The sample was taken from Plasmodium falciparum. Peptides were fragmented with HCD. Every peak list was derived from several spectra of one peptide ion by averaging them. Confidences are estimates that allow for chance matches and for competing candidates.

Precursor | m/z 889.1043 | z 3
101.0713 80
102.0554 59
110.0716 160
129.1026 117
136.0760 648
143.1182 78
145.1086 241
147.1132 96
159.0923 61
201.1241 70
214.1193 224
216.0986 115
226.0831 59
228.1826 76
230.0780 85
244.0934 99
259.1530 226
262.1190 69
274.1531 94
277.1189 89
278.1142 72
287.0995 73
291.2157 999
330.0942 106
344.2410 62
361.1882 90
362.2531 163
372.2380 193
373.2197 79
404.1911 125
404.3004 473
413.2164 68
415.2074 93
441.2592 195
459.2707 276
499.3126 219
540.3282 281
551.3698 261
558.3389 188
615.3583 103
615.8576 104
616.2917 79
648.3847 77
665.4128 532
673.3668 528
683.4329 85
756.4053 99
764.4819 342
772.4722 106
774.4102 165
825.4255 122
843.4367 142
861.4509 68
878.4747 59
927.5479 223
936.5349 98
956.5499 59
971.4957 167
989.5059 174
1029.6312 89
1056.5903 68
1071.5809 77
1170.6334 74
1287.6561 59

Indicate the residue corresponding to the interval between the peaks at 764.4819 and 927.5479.
The separation is 163.0660, consistent with tyrosine (Y) at residue mass 163.0633.

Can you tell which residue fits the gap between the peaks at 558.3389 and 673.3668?
The gap is 115.0279, which matches aspartate (D), residue mass 115.0269.

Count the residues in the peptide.
20 residues long.

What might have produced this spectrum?
[iTRAQ4plex]-NISVDTSQYNNDNEYVNFLK[iTRAQ4plex] (0.99)

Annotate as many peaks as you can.
y1	291.2157
y2	404.3004
y3	551.3698
y4	665.4128
y5	764.4819
y6	927.5479
y7	1056.5903
y8	1170.6334
b1	259.1530
b2	372.2380
b3	459.2707
b4	558.3389
b5	673.3668
b6	774.4102
b7	861.4509
b8	989.5059
y4-NH3	648.3847
b3-H2O	441.2592
b4-H2O	540.3282
b6-H2O	756.4053
b7-H2O	843.4367
b8-H2O	971.4957
a2	344.2410
internal IS	201.1241
internal VN	214.1193
internal SQ	216.0986
internal NE-H2O	226.0831
internal ND	230.0780
internal NE	244.0934
internal NF	262.1190
internal YN	278.1142
internal VNF	361.1882
Imm-Q	101.0713
Imm-E	102.0554
Imm-Y	136.0760
tag ion	145.1086

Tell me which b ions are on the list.
b1, b2, b3, b4, b5, b6, b7 and b8.

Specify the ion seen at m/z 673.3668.
m/z 673.3668 is labelled b5, which refers to the first 5 residues (NISVD), charge 1+.